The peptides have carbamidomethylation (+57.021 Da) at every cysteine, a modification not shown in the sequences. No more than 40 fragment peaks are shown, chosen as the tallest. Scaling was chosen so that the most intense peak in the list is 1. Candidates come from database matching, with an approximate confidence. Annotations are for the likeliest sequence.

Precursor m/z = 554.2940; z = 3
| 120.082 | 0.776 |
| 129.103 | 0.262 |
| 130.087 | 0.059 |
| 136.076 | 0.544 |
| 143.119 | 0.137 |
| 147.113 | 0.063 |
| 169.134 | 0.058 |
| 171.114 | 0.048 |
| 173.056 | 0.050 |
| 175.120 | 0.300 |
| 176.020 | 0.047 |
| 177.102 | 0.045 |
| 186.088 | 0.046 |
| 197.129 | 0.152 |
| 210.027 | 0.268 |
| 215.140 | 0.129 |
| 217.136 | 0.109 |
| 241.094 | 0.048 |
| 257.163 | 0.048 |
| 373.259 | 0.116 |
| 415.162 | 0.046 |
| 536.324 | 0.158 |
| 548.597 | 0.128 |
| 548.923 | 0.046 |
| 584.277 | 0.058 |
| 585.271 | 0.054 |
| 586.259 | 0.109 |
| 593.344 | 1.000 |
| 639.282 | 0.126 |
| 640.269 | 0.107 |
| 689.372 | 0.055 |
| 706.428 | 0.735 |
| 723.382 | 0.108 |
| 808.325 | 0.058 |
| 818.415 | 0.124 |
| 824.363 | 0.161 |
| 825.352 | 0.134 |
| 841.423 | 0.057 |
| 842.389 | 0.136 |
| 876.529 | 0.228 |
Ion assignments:
| m/z | ion |
|---|---|
| 175.120 | y1 +R |
| 373.259 | y3 +VV |
| 536.324 | y4 +Y |
| 593.344 | y5 +G |
| 706.428 | y6 +L |
| 876.529 | y8 +GI |
| 257.163 | y2-17 |
| 639.282 | b6-18 |
| 824.363 | b8-18 |
| 215.140 | a2 |
| 143.119 | internal-GI-28 |
| 171.114 | internal-GI |
| 186.088 | internal-NA |
| 415.162 | internal-DNNA |
| 136.076 | Imm-Y |
Candidates:
- ELDNNAQGILGYVVR | favoured
- EIDNNAQGILGYVVR | outside chance
Mass alone cannot separate the I and L versions.

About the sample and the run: The protease used was trypsin. Data acquired on Q Exactive.